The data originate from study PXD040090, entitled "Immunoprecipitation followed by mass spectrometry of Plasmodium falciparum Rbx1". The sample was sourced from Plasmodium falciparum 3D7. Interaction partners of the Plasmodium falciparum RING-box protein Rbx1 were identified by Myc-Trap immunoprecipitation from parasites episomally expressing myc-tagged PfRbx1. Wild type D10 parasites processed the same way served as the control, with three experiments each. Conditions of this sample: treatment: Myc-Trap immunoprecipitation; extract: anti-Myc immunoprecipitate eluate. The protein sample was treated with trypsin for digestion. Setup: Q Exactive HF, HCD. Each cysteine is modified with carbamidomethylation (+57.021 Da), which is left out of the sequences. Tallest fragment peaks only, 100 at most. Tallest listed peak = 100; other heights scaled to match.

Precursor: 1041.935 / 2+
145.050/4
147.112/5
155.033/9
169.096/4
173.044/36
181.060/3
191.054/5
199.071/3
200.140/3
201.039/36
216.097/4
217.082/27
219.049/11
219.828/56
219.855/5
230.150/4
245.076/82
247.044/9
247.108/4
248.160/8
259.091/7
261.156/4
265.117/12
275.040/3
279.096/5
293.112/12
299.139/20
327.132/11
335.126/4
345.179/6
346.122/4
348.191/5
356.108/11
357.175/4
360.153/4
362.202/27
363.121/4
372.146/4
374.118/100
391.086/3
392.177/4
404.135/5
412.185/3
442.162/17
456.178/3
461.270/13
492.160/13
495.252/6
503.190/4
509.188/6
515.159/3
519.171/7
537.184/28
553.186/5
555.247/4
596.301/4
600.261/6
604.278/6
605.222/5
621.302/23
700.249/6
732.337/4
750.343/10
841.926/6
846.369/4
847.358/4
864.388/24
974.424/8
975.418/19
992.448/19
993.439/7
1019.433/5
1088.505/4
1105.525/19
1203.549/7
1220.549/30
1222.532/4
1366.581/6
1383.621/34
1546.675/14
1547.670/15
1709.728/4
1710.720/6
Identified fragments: [(147.112, "y1 +K"), (248.160, "y2 +T"), (362.202, "y3 +N"), (461.270, "y4 +V"), (621.302, "y5 +C"), (750.343, "y6 +E"), (864.388, "y7 +N"), (992.448, "y8 +Q"), (1105.525, "y9 +I"), (1220.549, "y10 +D"), (1383.621, "y11 +Y"), (1546.675, "y12 +Y"), (1709.728, "y13 +Y"), (245.076, "b2 +DE"), (374.118, "b3 +E"), (537.184, "b4 +Y"), (700.249, "b5 +Y"), (230.150, "y2-18"), (345.179, "y3-17"), (604.278, "y5-17"), (732.337, "y6-18"), (846.369, "y7-18"), (847.358, "y7-17"), (974.424, "y8-18"), (975.418, "y8-17"), (1088.505, "y9-17"), (1366.581, "y11-17"), (356.108, "b3-18"), (519.171, "b4-18"), (217.082, "a2"), (346.122, "a3"), (509.188, "a4"), (216.097, "int NT"), (259.091, "int EE"), (265.117, "int EY-28"), (279.096, "int YD"), (293.112, "int EY"), (299.139, "int YY-28"), (327.132, "int YY"), (357.175, "int DIQ"), (392.177, "int YDI"), (442.162, "int YYD"), (456.178, "int EYY"), (503.190, "int NECV"), (555.247, "int YYDI"), (605.222, "int YYYD"), (1547.670, "y12 13C"), (1710.720, "y13 13C")]
Likeliest peptide: DEEYYYDIQNECVNTK, probability 99%
Molecular formula: C89H127N21O35S; Monoisotopic mass: 2081.8524 Da; Explained intensity: 70%; Cleavages seen: 14 of 15; Protein match: Uncharacterized protein (PF3D7_0520800, A0A5K1K8L5); Residues: 206-221; Protein's organism: Plasmodium falciparum; Observed mass: 2081.855 Da